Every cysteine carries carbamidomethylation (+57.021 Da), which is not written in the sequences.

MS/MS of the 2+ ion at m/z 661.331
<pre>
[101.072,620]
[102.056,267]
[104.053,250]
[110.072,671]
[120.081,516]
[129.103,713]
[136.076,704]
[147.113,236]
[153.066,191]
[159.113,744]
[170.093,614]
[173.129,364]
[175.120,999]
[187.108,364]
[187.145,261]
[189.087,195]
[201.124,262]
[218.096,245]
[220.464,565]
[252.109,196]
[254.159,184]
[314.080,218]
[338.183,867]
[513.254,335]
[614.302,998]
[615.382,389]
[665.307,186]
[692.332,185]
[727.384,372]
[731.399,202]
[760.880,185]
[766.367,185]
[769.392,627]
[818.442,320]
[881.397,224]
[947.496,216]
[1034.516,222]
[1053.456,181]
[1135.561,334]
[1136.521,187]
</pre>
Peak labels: [(175.120, "y(1) +R"), (731.399, "y(6)"), (818.442, "y(7) +S"), (947.496, "y(8) +E"), (1034.516, "y(9) +S"), (1135.561, "y(10) +T"), (187.108, "b(2) +SV"), (159.113, "a(2)"), (102.056, "immonium E")]
Putative peptide: SVTSESNELSIR, 99%
Modified residues: none
Bonds covered: 6 of 11
Protein match: Uncharacterized protein (BN1205_020040, B9PIE6)
Protein positions: 41-52
Taxon: Toxoplasma gondii
Observed mass: 1320.647 Da

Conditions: The sample was obtained from Toxoplasma gondii RH. Conditions of this sample: strain: RH TIR1; material: tachyzoites grown in human foreskin fibroblasts; genotype: VMP1 auxin-inducible degron, HA-tagged; treatment: no auxin (IAA); time: 48 h post-infection; extract: anti-HA immunoprecipitate. Enzyme: trypsin. Run on Q Exactive HF, fragmented with HCD.